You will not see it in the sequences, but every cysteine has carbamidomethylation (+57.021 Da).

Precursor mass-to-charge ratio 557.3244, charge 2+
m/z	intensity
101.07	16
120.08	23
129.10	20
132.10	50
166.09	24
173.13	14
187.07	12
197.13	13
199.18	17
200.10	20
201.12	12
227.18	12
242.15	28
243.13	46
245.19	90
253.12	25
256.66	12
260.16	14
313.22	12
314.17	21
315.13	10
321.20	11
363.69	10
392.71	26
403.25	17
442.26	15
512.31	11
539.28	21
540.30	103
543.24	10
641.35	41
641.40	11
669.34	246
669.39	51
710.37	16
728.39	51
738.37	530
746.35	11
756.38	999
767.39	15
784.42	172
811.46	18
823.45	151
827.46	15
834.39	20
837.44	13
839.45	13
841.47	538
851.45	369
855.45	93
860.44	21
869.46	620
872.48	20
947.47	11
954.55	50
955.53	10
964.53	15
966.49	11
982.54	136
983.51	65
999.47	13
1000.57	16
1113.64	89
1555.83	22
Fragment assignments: 132.10 = y1 | 245.19 = y2 | 403.25 = b3 | 540.30 = b4 | 669.34 = b5 | 756.38 = b6 | 869.46 = b7 | 982.54 = b8 | 227.18 = y2-H2O | 738.37 = b6-H2O | 851.45 = b7-H2O | 964.53 = b8-H2O | 512.31 = a4 | 641.35 = a5 | 841.47 = a7 | 954.55 = a8 | 1113.64 = p | 173.13 = int. SI-CO | 201.12 = int. SI | 120.08 = Imm-F
Best candidate: RVFHESILL
Confidence: 0.99
Alternative assignments: nothing close
Modified residues: none | Error: +0.0 ppm | Bond coverage: 6 of 8 | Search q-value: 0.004 | Protein: Inositol 1,4,5-trisphosphate-gated calcium channel ITPR1 (ITPR1, Q14643) | Residues: 1827-1835 | Precursor neutral mass: 1112.634 Da | Residues whose order the peaks leave open: R1-F3

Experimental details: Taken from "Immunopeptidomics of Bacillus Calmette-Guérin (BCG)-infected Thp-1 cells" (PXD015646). The sample: organism: Homo sapiens infected with Mycobacterium bovis BCG; strain: THP-1; material: macrophage-like cells (PMA-differentiated); treatment: infection with BCG-GFP; extract: HLA class I-bound peptides (W6/32 immunoprecipitation); fraction: pooled odd HPLC fractions. Sample preparation did not include digestion with a protease. Note that the instrument was Orbitrap Fusion Lumos.